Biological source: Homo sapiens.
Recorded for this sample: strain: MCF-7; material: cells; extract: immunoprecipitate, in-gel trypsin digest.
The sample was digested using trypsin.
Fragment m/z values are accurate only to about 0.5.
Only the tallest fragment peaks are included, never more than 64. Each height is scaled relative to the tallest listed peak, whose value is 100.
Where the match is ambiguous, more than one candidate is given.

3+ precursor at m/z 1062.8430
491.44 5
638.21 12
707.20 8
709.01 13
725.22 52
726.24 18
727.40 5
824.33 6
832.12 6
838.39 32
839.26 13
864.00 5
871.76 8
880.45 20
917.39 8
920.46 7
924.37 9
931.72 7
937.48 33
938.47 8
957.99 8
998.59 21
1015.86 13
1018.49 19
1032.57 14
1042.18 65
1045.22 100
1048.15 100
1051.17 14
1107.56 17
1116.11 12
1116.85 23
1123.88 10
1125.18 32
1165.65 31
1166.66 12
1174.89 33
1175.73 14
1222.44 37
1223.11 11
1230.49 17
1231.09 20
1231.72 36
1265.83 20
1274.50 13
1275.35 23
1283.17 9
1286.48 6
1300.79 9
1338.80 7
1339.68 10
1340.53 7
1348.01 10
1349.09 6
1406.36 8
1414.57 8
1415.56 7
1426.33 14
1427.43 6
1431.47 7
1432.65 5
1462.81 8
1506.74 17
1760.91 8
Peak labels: 491.44 y4+; 638.21 y5+; 725.22 y6+; 838.39 y7+; 937.48 y8+; 1339.68 y12+; 998.59 y18++; 824.33 b13++; 1760.91 b14+; 924.37 b15++; 1032.57 b17++; 1125.18 b19++; 1174.89 b20++; 1231.72 b21++; 1275.35 b22++; 1406.36 b24++; 1506.74 b26++; 707.20 y6-H2O+; 920.46 y8-NH3+; 1018.49 y9-H2O+; 1286.48 b10-H2O+; 1414.57 b11-H2O+; 726.24 y6+ M+1; 839.26 y7+ M+1; 938.47 y8+ M+1; 1340.53 y12+ M+1
Best match: Q(+0.98)LYEEEIRELQSQISDTSVVLSM(+15.99)DNSR
Assignment confidence: 50%
Alternatives: QLYEEEIRELQ(+0.98)SQISDTSVVLSM(+15.99)DNSR - 20%; QLYEEEIR(+0.98)ELQSQISDTSVVLSM(+15.99)DNSR - 15%; QLYEEEIRELQSQ(+0.98)ISDTSVVLSM(+15.99)DNSR - 5%
Measured neutral mass: 3185.507 Da